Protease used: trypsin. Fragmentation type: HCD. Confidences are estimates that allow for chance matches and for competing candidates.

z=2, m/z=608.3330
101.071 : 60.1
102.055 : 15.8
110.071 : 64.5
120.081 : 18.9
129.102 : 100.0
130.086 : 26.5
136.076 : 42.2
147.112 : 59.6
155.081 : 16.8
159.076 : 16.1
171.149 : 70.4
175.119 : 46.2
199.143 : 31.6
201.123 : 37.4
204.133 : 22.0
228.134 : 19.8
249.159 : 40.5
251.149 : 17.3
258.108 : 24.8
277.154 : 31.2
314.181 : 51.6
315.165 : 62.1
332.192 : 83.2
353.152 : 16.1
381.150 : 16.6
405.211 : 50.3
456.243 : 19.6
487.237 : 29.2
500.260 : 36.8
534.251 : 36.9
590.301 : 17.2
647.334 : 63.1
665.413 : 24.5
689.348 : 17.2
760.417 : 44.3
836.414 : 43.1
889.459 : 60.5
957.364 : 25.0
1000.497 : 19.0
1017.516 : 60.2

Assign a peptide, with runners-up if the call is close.
* VVQEILETER - 0.99

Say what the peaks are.
y1 = 175.119, y3 = 405.211, y4 = 534.251, y5 = 647.334, y6 = 760.417, y7 = 889.459, y8 = 1017.516, b2 = 199.143, b4 = 456.243, y5-H2O++ = 315.165, y8-NH3 = 1000.497, y8-H2O++ = 500.260, a2 = 171.149, VQ internal = 228.134, QE internal = 258.108, imm Q = 101.071, imm E = 102.055

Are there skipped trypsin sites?
Missed cleavages: none.

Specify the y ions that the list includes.
y1, y3, y4, y5, y6, y7 and y8.

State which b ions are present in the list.
b2 and b4.